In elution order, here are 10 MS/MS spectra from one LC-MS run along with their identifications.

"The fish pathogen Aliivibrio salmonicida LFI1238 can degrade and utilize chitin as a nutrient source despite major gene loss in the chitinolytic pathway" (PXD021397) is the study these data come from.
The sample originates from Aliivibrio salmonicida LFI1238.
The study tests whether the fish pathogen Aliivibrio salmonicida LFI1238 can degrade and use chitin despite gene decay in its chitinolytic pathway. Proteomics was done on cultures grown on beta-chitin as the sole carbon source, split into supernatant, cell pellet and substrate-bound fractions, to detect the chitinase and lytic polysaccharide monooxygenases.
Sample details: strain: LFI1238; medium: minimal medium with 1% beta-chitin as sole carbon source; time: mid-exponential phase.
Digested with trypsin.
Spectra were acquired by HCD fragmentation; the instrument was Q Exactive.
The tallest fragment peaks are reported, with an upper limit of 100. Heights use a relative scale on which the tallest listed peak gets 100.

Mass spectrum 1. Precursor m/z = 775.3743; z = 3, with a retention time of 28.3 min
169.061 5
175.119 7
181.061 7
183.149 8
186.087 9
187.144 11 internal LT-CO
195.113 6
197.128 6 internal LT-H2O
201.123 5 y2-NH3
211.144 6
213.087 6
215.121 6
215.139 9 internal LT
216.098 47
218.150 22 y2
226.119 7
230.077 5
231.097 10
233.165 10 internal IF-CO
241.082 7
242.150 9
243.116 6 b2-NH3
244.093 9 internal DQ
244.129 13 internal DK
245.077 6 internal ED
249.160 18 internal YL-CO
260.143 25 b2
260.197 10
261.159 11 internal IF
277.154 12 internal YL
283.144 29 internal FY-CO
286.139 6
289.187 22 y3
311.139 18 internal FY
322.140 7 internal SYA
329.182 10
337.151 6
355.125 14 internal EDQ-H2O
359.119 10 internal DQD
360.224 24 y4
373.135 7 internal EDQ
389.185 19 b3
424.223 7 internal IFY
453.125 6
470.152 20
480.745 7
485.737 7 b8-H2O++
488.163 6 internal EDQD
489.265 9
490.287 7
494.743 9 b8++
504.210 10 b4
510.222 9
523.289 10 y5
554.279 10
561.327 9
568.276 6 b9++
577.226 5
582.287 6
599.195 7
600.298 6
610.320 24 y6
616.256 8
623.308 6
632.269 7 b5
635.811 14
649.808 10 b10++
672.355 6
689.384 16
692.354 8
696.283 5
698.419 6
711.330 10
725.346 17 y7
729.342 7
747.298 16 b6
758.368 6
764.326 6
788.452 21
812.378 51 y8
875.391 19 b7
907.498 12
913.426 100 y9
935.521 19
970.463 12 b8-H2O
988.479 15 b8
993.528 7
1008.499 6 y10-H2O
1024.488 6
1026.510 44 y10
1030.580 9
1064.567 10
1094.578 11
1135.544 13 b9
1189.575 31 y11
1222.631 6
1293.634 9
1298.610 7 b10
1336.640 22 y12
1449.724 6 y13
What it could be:
1. MKEDQDKIFYLTSDSYAAAK [very strong]
Probably mixed in: SQIQTGSILIESM(+15.99)K (2+), giving b2 216.098, b3 329.182, y4 510.222, y5 623.308, y9 993.528, y10 1094.578, y11 1222.631

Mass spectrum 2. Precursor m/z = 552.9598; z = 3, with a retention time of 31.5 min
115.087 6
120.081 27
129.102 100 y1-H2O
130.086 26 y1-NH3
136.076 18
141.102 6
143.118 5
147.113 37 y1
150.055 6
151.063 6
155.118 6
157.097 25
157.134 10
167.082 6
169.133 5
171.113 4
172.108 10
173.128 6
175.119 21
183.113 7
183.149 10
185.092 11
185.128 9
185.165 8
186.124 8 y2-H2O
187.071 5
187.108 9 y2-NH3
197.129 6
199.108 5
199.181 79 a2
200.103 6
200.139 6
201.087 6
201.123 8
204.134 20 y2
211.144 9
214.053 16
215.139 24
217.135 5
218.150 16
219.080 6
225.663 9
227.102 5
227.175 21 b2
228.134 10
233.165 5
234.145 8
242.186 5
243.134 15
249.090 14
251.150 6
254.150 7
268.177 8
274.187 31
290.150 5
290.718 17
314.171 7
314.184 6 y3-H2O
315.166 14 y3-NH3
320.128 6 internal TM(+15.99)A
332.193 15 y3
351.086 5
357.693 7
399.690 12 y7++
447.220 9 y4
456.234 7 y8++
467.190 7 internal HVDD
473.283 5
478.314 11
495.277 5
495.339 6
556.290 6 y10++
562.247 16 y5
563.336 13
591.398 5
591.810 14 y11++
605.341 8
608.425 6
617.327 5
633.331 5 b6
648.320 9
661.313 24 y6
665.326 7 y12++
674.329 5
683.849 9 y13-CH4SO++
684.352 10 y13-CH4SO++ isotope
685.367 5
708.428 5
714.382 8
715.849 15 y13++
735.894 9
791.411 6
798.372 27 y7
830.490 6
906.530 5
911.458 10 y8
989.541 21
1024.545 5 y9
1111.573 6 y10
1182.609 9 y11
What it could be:
1. LLTM(+15.99)ASLLHVDDQGK [very strong]

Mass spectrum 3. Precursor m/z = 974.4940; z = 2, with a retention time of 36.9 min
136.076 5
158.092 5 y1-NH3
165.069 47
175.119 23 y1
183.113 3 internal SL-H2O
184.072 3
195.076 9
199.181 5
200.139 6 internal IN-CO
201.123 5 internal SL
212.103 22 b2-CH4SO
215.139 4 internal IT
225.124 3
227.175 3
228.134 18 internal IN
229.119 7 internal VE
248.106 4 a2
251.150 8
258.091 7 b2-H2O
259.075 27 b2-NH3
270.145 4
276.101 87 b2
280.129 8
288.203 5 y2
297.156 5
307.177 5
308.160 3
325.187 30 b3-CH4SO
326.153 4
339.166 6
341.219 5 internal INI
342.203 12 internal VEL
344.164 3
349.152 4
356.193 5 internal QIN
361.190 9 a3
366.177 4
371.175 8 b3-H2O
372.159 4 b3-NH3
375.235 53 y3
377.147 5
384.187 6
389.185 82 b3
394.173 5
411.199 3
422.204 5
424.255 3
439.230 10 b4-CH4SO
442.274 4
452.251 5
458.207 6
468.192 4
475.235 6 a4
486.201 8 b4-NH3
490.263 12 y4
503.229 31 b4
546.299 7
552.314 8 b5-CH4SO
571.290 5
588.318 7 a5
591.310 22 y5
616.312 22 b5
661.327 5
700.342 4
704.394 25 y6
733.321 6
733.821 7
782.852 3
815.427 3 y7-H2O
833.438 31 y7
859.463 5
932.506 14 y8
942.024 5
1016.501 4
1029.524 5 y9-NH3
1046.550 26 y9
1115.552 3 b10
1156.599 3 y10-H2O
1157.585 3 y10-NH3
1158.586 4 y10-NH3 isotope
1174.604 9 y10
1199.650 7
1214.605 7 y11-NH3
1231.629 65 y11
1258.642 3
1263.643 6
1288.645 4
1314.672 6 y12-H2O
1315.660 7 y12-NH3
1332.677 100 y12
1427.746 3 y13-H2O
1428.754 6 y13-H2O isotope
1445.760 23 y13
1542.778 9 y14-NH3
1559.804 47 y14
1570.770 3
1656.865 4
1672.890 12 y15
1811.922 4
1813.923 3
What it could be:
1. M(+15.99)QINITGQNVELTDSLR [very strong]

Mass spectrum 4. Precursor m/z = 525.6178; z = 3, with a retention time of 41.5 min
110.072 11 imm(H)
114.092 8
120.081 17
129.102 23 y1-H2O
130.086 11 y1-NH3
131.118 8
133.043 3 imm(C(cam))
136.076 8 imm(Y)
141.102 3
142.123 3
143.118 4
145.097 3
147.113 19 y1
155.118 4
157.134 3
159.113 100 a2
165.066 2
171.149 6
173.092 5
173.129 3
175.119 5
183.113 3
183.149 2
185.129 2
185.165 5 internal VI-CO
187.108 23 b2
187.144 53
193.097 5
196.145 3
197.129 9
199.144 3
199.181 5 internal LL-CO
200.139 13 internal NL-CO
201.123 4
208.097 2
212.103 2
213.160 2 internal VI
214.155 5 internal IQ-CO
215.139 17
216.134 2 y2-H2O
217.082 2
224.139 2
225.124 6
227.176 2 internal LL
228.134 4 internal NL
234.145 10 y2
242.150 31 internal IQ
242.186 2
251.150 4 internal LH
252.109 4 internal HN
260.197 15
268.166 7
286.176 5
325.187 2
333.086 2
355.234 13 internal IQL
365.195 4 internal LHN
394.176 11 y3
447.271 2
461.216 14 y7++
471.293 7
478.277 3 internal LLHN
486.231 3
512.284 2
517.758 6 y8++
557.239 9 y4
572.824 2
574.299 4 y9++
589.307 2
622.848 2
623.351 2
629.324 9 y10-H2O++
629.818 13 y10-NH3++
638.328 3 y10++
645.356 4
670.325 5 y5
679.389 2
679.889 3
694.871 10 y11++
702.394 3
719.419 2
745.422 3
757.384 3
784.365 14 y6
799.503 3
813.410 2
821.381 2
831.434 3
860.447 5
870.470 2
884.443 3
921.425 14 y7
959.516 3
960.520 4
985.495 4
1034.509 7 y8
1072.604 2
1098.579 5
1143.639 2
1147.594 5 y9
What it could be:
1. SVIQLLHNLYC(+57.02)SK [very strong]
Probably mixed in: TLLTALVDDRVDIK (3+), giving b2 215.139, y2 260.197, y6 745.422, y7 860.447, y8 959.516, y9 1072.604, y10 1143.639

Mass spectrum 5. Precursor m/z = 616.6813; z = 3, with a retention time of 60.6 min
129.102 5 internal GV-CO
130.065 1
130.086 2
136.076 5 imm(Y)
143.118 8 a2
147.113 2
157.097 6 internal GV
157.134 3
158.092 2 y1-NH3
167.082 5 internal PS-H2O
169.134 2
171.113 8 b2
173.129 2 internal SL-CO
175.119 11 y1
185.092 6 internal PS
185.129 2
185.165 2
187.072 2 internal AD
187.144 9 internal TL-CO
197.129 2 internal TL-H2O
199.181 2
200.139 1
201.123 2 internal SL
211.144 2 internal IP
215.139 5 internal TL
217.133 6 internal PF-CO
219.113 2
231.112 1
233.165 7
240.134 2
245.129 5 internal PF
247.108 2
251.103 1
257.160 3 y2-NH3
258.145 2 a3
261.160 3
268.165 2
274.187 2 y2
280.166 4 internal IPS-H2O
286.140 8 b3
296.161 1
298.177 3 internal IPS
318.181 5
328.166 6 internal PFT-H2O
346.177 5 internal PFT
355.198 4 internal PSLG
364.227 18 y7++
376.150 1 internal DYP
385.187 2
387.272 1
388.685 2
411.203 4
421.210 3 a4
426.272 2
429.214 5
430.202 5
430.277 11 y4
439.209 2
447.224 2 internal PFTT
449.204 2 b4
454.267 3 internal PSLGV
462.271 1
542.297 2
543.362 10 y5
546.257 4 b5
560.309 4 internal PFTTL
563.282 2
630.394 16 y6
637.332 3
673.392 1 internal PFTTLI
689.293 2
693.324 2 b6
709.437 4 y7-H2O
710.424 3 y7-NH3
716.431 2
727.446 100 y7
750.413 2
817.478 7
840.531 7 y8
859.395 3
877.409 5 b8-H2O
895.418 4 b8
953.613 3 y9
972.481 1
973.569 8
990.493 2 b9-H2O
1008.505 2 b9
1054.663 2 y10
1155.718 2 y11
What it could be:
1. VADYPFTTLIPSLGVVR [very strong]

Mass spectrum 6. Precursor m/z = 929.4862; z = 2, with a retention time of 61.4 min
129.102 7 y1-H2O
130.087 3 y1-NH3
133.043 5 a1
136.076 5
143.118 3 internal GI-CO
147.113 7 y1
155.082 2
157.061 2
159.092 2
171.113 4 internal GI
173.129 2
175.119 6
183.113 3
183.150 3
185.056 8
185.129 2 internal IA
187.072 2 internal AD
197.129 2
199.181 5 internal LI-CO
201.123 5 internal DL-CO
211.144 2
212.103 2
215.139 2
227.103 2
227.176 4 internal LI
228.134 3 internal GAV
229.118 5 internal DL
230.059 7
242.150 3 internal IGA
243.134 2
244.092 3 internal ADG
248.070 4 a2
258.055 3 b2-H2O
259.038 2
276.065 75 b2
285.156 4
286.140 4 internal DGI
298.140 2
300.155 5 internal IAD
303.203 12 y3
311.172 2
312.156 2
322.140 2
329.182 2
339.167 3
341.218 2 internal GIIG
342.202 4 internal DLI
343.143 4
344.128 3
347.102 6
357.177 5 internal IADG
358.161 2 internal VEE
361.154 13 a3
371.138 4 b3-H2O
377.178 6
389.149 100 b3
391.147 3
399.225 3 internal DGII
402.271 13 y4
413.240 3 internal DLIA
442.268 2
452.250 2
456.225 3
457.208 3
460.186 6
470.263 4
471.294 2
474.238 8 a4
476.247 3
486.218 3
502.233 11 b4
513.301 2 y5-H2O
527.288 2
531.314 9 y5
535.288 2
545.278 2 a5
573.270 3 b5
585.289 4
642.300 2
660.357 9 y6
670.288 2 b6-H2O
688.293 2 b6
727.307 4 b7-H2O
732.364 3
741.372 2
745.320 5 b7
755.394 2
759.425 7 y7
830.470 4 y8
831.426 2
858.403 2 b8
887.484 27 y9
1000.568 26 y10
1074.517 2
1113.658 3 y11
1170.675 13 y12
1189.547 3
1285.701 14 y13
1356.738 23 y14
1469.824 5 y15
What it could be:
1. C(+57.02)DLIADGIIGAVEEVGVK [very strong]

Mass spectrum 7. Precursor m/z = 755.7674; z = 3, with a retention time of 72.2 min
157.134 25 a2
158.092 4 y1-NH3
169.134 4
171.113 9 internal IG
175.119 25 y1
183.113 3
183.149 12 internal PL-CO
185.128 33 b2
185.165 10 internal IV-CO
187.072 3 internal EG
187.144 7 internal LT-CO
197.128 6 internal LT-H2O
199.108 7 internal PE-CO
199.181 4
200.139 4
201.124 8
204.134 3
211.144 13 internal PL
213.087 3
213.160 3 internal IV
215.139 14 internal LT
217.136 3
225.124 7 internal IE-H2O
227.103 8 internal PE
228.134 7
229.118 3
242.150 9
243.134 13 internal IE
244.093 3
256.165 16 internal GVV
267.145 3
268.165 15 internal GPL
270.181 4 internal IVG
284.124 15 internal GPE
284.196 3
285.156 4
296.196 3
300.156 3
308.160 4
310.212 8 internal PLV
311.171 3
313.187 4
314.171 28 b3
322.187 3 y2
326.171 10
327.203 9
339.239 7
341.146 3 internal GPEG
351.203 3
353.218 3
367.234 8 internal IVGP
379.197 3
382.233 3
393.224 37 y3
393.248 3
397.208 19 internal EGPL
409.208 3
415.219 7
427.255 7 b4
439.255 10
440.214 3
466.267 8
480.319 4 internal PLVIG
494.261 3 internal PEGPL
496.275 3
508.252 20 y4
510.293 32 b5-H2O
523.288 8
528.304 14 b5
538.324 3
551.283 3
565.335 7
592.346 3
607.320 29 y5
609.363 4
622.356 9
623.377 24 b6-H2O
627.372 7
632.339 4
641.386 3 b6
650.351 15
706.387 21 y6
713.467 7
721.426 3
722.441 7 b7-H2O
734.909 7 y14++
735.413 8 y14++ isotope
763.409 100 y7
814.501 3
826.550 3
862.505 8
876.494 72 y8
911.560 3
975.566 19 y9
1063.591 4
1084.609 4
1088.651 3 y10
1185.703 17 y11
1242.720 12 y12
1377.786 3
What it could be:
1. AIELTIVGPEGPLVIGVVDAFR [very strong]

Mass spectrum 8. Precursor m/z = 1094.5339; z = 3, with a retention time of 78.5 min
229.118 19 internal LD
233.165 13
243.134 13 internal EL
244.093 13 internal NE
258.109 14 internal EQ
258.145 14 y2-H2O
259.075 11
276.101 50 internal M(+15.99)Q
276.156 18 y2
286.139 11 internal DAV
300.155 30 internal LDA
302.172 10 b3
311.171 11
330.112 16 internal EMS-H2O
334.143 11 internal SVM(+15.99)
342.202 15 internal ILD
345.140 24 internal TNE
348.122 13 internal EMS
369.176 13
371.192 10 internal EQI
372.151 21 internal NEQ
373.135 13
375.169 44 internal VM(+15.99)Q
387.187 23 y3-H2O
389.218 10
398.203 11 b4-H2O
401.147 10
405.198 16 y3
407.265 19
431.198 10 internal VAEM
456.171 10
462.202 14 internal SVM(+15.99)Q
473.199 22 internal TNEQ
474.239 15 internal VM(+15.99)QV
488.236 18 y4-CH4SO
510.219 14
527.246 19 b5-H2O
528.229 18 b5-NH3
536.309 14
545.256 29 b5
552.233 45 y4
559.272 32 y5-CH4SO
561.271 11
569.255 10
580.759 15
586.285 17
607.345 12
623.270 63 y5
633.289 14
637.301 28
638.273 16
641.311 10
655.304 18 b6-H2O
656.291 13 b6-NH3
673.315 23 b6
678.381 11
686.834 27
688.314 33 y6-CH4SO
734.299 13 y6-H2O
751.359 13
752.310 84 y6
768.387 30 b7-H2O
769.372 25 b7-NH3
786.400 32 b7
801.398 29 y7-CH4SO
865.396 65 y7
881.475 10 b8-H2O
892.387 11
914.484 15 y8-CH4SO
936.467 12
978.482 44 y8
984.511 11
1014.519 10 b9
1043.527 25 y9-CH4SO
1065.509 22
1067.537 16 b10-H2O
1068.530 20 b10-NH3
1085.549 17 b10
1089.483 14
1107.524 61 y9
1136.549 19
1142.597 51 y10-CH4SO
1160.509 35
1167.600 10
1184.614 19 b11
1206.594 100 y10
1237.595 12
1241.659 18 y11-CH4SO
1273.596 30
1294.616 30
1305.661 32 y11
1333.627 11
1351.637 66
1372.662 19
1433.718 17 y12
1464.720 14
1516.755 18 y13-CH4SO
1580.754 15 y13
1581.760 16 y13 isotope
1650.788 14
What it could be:
1. SITNEQILDAVAEMSVM(+15.99)QVVELIEAM(+15.99)EEK [strong]

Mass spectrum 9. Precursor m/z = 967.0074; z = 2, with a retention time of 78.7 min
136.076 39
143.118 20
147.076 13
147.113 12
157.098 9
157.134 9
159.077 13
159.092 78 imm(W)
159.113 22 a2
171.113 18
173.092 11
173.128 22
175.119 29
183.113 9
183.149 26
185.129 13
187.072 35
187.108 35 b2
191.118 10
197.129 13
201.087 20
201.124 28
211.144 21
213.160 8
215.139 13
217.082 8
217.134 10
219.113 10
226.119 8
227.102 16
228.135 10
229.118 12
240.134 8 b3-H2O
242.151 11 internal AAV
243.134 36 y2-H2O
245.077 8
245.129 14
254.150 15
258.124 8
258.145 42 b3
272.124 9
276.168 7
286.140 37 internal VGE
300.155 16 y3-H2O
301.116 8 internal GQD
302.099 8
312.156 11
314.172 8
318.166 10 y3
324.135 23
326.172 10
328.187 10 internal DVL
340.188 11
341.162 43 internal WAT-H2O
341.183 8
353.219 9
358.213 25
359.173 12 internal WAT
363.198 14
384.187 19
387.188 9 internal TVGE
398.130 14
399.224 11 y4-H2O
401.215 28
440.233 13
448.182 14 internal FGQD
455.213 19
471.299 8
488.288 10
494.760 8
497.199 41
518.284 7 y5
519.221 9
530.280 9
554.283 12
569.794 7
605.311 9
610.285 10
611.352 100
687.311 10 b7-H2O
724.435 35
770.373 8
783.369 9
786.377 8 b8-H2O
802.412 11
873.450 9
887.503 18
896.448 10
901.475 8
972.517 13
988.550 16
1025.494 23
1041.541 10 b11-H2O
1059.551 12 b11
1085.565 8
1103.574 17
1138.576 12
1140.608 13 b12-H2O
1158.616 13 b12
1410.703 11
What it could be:
1. SVAFGQDVLAAVWATVGEL [strong]

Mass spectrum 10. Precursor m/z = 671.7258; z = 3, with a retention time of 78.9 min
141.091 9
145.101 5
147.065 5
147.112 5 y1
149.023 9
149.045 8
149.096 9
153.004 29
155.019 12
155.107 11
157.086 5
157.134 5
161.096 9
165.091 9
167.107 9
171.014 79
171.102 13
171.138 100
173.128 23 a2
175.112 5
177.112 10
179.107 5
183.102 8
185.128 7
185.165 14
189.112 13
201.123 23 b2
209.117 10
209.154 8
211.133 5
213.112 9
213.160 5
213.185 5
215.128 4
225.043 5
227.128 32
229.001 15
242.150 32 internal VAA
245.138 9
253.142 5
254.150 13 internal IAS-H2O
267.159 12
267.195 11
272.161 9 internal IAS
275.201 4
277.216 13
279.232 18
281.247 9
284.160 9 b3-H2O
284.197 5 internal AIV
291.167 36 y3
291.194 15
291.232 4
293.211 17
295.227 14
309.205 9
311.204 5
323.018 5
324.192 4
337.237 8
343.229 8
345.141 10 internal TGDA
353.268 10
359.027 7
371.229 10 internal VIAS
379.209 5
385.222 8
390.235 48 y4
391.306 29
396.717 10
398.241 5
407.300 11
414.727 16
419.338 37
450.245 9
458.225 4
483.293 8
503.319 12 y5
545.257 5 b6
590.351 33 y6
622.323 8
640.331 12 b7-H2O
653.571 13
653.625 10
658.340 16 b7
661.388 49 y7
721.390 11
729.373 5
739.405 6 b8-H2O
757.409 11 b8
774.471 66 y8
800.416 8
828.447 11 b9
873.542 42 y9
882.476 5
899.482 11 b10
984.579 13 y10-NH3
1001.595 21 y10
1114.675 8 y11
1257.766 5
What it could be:
1. VTTGDAIVAALQVIASIVGSK [very strong]